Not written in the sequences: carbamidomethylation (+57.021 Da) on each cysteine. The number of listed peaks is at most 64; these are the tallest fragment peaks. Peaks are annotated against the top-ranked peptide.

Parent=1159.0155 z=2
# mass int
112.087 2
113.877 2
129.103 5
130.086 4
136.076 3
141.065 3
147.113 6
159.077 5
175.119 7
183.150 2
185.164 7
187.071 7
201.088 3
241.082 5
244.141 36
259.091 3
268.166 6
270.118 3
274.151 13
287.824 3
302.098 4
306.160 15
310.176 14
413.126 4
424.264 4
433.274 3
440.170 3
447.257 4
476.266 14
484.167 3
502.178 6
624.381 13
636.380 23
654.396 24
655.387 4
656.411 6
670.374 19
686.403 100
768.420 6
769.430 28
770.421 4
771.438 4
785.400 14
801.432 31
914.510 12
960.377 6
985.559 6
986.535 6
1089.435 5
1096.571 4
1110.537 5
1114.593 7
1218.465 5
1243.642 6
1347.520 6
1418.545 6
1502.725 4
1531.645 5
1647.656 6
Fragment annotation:
mz,ion
175.12,y1
306.16,y2
476.27,y4
686.40,y6
801.43,y7
914.51,y8
985.56,y9
1114.59,y10
1243.64,y11
1096.57,y10-H2O
259.09,a2
268.17,internal PLG
112.09,immonium R-NH3
Match: (ac)-EDAEESLEEEEALDPLGIMR - highly likely, 90%
Mass error: -6.5 ppm | Cleavages seen: 9 of 19 | Precursor neutral mass: 2316.016 Da

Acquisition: The sample was sourced from Homo sapiens. The data were collected using HCD fragmentation.